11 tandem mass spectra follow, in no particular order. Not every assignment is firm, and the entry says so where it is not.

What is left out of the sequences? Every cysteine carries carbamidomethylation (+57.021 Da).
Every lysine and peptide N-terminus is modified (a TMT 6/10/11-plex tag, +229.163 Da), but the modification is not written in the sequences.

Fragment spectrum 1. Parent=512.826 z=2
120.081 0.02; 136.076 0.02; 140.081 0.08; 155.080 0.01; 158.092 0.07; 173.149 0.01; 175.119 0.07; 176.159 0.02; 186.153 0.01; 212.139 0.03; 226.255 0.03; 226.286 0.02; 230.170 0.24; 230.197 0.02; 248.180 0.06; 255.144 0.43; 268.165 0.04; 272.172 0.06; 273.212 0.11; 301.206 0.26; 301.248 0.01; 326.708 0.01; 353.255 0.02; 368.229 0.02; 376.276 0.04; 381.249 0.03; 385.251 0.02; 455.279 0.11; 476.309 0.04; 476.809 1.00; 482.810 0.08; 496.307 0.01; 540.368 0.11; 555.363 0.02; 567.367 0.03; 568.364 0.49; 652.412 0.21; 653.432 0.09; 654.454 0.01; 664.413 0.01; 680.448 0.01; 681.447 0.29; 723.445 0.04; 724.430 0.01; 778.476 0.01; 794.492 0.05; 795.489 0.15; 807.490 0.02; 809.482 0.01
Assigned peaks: no ion series assigned
Rank 1: no peptide assigned

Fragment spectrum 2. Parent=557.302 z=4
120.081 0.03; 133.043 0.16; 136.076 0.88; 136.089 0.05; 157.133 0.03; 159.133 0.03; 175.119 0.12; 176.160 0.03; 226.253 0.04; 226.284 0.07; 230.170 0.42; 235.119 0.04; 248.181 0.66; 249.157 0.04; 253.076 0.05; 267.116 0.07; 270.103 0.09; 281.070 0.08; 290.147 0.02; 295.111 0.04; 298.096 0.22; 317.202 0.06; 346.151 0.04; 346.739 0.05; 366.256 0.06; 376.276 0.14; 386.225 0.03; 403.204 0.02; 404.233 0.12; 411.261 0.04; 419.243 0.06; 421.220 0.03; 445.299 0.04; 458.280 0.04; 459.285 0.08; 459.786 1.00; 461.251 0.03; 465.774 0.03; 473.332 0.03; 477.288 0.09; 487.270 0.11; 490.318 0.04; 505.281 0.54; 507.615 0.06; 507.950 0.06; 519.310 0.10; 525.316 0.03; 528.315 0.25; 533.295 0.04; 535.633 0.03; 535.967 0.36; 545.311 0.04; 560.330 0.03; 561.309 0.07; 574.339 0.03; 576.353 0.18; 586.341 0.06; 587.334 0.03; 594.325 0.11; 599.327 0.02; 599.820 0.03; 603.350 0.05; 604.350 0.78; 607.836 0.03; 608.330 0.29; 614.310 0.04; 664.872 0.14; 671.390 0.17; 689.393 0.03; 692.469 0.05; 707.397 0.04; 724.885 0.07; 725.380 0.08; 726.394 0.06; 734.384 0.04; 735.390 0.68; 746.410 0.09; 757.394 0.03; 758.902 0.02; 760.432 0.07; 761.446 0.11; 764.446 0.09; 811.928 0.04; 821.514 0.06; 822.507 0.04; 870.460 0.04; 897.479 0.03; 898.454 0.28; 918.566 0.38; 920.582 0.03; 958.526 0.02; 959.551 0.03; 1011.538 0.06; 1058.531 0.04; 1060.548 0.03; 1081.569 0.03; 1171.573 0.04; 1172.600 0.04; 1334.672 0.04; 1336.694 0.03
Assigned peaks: no ion series assigned
Rank 1: not identified

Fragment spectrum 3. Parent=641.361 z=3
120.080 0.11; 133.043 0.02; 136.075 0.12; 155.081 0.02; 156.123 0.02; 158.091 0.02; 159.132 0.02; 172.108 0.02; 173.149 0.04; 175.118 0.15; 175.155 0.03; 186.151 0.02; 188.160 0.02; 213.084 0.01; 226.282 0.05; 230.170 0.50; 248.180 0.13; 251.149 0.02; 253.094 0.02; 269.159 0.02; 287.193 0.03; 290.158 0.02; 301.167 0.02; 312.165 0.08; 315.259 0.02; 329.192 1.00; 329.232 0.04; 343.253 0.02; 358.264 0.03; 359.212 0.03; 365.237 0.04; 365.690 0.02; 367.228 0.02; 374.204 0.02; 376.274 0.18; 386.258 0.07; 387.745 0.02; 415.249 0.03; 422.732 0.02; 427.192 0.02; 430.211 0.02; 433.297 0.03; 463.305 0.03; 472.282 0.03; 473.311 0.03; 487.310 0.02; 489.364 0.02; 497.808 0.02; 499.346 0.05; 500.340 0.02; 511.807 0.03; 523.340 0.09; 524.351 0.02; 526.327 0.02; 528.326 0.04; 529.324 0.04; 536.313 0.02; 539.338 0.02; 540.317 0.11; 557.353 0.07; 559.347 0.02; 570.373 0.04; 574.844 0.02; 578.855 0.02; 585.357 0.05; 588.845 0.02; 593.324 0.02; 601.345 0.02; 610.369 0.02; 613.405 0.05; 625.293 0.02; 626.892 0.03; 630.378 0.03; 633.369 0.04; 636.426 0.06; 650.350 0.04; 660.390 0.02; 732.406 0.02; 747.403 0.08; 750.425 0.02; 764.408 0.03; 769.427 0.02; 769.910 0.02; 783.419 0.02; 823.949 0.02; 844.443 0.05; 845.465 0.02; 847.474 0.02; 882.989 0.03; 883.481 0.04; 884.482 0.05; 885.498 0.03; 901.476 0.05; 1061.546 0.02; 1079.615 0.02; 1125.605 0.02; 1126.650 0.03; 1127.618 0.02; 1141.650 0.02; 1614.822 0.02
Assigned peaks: no ion series assigned
Rank 1: no confident match

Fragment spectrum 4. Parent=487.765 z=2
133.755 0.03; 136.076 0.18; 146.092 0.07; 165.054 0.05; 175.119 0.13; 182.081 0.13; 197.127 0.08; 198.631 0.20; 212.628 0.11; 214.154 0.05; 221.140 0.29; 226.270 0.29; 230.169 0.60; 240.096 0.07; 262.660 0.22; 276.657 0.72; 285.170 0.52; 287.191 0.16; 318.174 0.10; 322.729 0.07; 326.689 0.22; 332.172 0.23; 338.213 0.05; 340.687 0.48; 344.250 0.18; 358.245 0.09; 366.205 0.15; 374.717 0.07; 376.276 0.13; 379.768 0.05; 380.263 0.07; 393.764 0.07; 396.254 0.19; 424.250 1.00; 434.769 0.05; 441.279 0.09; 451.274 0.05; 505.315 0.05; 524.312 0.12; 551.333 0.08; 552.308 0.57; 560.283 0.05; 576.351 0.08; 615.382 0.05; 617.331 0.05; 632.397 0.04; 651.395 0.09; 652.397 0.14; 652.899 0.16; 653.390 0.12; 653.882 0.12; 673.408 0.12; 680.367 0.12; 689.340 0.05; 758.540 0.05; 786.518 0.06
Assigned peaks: no ion series assigned
Rank 1: unidentified

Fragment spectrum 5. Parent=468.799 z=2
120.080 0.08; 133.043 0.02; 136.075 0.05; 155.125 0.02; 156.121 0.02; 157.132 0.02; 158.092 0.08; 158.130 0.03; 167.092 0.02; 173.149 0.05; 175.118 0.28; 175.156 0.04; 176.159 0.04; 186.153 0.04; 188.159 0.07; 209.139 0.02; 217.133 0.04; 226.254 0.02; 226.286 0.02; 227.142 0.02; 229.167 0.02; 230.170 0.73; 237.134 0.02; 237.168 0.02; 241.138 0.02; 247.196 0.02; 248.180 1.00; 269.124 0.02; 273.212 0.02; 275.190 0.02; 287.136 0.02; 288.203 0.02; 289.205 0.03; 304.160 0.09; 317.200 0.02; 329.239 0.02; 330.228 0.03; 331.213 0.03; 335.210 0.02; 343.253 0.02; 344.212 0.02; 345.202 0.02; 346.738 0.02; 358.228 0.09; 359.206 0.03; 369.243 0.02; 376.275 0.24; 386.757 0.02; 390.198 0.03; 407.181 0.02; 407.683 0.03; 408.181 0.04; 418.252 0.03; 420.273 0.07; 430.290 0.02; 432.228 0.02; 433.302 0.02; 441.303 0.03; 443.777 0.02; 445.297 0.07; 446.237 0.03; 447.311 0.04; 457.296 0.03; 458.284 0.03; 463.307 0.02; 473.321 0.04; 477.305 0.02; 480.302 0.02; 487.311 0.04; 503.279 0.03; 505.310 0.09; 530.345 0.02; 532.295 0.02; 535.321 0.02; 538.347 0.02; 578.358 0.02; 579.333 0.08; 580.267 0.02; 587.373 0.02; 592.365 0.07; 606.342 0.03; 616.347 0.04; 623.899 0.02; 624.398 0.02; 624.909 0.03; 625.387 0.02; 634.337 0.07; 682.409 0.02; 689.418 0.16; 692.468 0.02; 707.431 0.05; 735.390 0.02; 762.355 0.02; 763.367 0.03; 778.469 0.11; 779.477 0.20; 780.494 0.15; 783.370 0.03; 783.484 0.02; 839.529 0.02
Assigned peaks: no ion series assigned
Rank 1: no peptide assigned

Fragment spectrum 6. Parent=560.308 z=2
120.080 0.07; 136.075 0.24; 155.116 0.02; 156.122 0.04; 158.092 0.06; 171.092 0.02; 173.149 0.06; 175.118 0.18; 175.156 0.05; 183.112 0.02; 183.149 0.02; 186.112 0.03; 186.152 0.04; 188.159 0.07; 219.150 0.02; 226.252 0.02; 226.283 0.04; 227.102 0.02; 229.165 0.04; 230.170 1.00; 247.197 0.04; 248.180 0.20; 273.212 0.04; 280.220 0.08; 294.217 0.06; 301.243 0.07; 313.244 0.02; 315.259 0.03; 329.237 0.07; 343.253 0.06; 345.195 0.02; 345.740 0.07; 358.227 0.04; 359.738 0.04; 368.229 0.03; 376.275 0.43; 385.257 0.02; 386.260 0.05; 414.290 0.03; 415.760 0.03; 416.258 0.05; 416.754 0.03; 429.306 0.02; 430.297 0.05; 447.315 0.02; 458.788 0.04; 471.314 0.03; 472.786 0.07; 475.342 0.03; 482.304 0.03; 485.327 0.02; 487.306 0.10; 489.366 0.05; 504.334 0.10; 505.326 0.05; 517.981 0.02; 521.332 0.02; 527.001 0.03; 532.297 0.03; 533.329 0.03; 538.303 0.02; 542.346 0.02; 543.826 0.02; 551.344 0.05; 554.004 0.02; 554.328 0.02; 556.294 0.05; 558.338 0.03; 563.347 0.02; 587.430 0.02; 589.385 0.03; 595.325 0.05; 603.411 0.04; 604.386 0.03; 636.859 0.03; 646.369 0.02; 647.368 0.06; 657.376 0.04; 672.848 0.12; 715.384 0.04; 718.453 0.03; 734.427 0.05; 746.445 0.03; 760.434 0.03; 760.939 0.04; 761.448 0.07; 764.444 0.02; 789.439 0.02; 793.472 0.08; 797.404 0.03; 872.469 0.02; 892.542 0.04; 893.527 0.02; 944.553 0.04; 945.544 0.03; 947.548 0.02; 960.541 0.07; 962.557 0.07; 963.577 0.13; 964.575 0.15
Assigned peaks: no ion series assigned
Rank 1: no peptide assigned

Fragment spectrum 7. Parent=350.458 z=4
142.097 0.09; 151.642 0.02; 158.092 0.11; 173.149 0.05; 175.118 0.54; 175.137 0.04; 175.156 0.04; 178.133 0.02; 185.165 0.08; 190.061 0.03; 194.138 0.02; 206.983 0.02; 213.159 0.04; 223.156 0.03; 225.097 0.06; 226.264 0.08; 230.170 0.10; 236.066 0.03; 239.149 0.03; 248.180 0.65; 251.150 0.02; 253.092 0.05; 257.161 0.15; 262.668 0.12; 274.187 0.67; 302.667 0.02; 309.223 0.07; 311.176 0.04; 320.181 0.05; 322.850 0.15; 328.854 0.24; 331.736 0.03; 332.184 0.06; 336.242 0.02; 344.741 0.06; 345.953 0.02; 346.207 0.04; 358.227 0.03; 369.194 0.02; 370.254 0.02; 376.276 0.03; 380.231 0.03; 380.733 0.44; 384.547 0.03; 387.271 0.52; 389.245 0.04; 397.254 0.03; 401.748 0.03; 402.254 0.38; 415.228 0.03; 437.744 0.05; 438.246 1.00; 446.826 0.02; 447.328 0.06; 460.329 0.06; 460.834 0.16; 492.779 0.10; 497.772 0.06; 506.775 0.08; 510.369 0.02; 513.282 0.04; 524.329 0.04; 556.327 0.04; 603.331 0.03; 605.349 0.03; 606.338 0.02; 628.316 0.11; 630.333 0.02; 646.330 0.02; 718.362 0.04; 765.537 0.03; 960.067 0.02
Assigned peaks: no ion series assigned
Rank 1: no confident match

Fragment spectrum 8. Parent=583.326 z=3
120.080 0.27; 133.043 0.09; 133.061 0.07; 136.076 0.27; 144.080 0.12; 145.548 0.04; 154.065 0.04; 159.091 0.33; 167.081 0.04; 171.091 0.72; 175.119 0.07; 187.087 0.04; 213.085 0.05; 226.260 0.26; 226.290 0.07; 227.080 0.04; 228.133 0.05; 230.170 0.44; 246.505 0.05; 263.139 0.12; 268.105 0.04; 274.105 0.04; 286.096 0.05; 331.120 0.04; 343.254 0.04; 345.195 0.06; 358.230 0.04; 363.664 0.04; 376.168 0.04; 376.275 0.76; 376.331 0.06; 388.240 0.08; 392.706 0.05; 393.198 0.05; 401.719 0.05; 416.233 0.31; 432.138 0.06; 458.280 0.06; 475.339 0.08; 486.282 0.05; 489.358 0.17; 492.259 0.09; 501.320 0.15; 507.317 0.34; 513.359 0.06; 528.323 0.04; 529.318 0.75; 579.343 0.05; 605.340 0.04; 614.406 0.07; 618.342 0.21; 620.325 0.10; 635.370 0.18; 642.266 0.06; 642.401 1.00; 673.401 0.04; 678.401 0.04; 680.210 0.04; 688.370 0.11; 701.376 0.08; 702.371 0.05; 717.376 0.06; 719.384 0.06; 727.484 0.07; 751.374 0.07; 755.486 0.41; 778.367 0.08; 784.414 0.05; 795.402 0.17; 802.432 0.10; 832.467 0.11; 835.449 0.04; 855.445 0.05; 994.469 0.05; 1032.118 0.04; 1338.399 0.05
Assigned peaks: no ion series assigned
Rank 1: not identified

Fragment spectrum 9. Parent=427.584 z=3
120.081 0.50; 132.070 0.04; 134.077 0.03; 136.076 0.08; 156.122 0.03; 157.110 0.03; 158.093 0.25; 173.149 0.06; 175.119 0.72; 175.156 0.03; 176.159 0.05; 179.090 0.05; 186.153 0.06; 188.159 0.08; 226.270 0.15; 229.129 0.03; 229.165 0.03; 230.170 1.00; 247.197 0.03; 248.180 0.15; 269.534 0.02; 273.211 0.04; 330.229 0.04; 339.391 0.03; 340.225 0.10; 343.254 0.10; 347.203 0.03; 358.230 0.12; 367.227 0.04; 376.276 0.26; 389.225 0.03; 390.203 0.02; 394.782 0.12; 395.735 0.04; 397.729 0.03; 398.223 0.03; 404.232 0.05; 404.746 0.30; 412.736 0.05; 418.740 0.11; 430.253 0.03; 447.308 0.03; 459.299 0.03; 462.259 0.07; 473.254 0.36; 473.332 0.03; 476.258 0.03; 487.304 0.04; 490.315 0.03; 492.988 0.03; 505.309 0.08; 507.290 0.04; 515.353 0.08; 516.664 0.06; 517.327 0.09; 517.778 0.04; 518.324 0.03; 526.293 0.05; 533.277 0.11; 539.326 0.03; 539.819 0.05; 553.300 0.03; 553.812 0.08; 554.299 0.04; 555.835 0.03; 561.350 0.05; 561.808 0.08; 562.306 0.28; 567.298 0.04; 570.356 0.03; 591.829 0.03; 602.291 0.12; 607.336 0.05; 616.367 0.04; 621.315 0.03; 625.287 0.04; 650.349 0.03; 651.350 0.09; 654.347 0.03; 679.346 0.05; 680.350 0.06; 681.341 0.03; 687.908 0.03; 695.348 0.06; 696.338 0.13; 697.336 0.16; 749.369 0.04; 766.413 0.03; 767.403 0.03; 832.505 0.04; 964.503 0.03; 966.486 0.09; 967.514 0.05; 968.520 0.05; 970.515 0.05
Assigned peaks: no ion series assigned
Rank 1: no reliable match

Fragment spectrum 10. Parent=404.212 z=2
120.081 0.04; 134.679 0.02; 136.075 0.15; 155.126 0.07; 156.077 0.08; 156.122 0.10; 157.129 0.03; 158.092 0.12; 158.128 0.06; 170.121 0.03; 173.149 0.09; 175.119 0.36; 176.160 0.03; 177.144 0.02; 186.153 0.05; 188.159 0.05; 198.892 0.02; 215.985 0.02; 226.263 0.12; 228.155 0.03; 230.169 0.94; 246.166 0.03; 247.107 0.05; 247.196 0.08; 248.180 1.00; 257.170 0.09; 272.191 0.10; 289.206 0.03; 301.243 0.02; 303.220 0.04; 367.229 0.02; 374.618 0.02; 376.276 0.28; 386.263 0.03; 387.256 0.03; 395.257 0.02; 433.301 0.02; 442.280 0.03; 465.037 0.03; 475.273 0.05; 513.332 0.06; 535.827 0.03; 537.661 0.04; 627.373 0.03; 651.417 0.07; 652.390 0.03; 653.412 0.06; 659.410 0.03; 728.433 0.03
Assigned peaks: no ion series assigned
Rank 1: unidentified

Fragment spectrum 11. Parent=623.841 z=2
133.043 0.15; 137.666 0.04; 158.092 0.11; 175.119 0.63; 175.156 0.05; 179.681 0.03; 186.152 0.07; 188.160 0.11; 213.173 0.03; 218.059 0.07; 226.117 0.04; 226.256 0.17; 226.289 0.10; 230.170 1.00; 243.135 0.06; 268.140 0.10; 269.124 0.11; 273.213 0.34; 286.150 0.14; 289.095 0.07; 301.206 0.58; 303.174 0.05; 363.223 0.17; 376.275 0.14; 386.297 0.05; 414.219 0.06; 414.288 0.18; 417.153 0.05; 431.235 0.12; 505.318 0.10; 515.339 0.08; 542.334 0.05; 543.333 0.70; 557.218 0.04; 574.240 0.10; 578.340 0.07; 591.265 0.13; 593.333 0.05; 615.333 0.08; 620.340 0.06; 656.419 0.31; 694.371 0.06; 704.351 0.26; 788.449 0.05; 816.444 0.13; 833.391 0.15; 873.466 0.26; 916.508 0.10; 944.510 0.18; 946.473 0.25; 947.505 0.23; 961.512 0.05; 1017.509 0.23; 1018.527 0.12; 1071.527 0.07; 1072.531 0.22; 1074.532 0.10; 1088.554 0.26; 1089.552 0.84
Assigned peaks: {"175.119": "y1", "303.174": "y2", "431.235": "y4", "591.265": "y5", "704.351": "y6", "833.391": "y7", "946.473": "y8", "301.206": "b1", "414.288": "b2", "543.333": "b3", "656.419": "b4", "816.444": "b5", "873.466": "b6", "944.510": "b7", "158.092": "y1-NH3", "286.150": "y2-NH3", "574.240": "y5-NH3", "273.213": "a1", "386.297": "a2", "515.339": "a3", "788.449": "a5", "916.508": "a7", "615.333": "parent-NH3++", "218.059": "internal-CG", "243.135": "internal-LE", "289.095": "internal-CGA", "417.153": "internal-CGAQ", "133.043": "C(cam) immonium", "230.170": "cleaved tag"}
Rank 1: ALEICGAQR
Assignment confidence: probable, 90%
Other candidates: ALEICQQR (outside chance, 5%)
Organism: Homo sapiens

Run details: Sample source (organism): Homo sapiens. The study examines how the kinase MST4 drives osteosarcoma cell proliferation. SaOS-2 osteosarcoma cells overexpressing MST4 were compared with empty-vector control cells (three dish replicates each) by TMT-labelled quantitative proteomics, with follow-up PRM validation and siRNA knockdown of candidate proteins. Sample details: strain: SaOS-2; material: osteosarcoma cells; tmt mix: MST4 overexpression and empty vector control, three replicates each. Digestion: trypsin. Mass spectrometer: Orbitrap Fusion. Fragmentation method: HCD.